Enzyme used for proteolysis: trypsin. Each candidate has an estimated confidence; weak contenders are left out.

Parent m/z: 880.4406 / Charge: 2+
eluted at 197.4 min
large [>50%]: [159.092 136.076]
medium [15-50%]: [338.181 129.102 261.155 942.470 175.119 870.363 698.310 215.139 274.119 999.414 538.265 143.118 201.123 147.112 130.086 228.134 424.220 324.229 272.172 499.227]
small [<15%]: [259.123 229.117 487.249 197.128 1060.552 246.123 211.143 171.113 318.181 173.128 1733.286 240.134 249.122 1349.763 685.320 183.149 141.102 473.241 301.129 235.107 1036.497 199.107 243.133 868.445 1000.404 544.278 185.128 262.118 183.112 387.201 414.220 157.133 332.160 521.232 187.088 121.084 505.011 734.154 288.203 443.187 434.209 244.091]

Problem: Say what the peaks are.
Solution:
* 147.112 = y1
* 261.155 = y2
* 424.220 = y3
* 538.265 = y4
* 685.320 = y5
* 942.470 = y8
* 171.113 = b2
* 318.181 = b3
* 129.102 = y1-H2O
* 130.086 = y1-NH3
* 521.232 = y4-NH3
* 387.201 = b4-H2O
* 143.118 = a2
* 136.076 = imm(Y)
* 159.092 = imm(W)

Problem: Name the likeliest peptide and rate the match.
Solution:
  GLFSWNIGSLFNYNK: almost certain

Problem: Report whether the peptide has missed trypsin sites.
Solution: No missed sites.

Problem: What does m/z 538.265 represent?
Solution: The signal at m/z 538.265 is annotated y4: the last 4 residues (NYNK), charge 1+.